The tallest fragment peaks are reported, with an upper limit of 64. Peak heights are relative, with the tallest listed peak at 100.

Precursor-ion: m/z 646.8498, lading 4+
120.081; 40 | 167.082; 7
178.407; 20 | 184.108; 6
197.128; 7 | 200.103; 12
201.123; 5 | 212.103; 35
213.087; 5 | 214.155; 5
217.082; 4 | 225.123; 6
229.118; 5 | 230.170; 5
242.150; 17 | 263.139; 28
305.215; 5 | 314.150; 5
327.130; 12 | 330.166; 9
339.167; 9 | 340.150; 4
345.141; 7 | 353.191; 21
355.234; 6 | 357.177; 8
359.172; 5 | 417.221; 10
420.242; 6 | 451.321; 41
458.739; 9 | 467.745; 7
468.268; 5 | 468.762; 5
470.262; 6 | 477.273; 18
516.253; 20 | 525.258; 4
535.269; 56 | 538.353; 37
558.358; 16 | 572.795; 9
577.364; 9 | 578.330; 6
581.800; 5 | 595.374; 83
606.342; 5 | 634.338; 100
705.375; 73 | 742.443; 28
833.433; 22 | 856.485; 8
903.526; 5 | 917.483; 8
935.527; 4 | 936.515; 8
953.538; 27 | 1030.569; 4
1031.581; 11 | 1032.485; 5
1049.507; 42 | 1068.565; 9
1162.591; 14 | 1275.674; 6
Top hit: [+304.2071]-DDVAQTDLLQIDPNFGSK[+304.2071] (0.99)
Mods: a TMTpro tag on the N-terminus and a TMTpro tag on K18; Formula: C101[13C]14H184N24[15N]4O38; Calculated mass: 2583.3677 Da; Precursor error: +0.9 ppm; Backbone bonds with an ion: 15 of 17; Species: Homo sapiens; Precursor neutral mass: 2583.370 Da
Peak identities: 120.081 = imm F | 184.108 = int PN-CO | 200.103 = int AQ | 201.123 = int DL-CO | 212.103 = int PN | 213.087 = int DP | 214.155 = int LQ-CO | 217.082 = int TD | 229.118 = int DL | 242.150 = int LQ | 305.215 = intact tag | 327.130 = int DPN | 330.166 = int TDL | 345.141 = int QTD | 355.234 = int LLQ | 357.177 = int QID | 359.172 = int PNF | 420.242 = b1 | 451.321 = y1 | 468.268 = y6-H2O 2+ | 468.762 = y6-NH3 2+ | 470.262 = int DLLQ | 477.273 = y6 2+ | 535.269 = b2 | 538.353 = y2 | 577.364 = y3-H2O | 595.374 = y3 | 606.342 = a3 | 634.338 = b3 | 705.375 = b4 | 742.443 = y4 | 833.433 = b5 | 856.485 = y5 | 935.527 = y6-H2O | 936.515 = y6-NH3 | 953.538 = y6 | 1032.485 = b7-NH3 | 1049.507 = b7 | 1068.565 = y7 | 1162.591 = b8 | 1275.674 = b9

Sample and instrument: Source organism: Homo sapiens. Sample details: strain: HCT116; material: cell lysate; extract: soluble fraction after 48-58 °C heat gradient; multiplexed treatments: water control, O-acetyl-ADP-ribose, ADP-ribose, nicotinamide, NAD, AMP (1 mM each). Proteins were proteolysed with trypsin. MS instrument: Orbitrap Fusion Lumos | fragmentation: HCD.